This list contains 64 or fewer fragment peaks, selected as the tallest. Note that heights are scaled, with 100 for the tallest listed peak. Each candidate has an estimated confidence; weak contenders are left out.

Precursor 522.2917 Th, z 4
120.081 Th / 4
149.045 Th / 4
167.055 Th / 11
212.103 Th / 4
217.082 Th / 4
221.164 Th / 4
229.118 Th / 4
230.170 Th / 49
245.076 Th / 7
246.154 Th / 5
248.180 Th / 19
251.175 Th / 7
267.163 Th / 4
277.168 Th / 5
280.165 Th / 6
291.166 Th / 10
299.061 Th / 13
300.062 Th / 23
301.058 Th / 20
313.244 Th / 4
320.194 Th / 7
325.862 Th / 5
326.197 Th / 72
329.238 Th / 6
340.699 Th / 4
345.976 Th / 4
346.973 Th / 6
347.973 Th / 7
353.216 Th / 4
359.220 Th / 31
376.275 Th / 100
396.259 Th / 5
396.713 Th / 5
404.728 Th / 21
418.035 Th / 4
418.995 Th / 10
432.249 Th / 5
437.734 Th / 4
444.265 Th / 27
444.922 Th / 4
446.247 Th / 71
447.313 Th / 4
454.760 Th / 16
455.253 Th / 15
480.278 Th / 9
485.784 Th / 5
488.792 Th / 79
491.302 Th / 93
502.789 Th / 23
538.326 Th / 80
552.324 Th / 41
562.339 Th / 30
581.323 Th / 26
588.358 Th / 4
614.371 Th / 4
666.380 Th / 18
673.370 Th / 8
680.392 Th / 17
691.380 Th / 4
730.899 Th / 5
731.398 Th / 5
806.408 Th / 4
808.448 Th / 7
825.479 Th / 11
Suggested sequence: [+229.1629]-VDHVQM[+15.9949]IVLDEADK[+229.1629], high
Modified residues: a TMT 6/10/11-plex tag on the N-terminus, oxidation on M6 and a TMT 6/10/11-plex tag on K14 | Molecular formula: C85[13C]8H154N20[15N]2O29S | Monoisotopic mass: 2085.1182 Da | Matched intensity: 37% | Backbone bonds with an ion: 10 of 13 | Protein match: Probable ATP-dependent RNA helicase DDX6 (DDX6, P26196) | Residues: 237-250 | Residues whose order the peaks leave open: M6-L9
Peak assignments: 230.170 (intact tag) | 246.154 (y2^2) | 291.166 (b3^2) | 329.238 (b1) | 340.699 (b4^2) | 376.275 (y1) | 404.728 (b5^2) | 444.265 (b2) | 491.302 (y2) | 562.339 (y3) | 581.323 (b3) | 673.370 (y4-H2O) | 680.392 (b4) | 691.380 (y4) | 806.408 (y5) | 808.448 (b5)

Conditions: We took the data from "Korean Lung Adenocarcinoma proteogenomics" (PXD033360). The material is from Homo sapiens. Experimental condition: material: lung tissue; clinical group: never-smoker lung adenocarcinoma without EGFR or ALK alteration; extract: tryptic peptides, high-pH reversed-phase fraction, global proteome; fraction: 14. Protein cleavage by trypsin. The peptide ions were fragmented by HCD; the mass spectrometer was Q Exactive.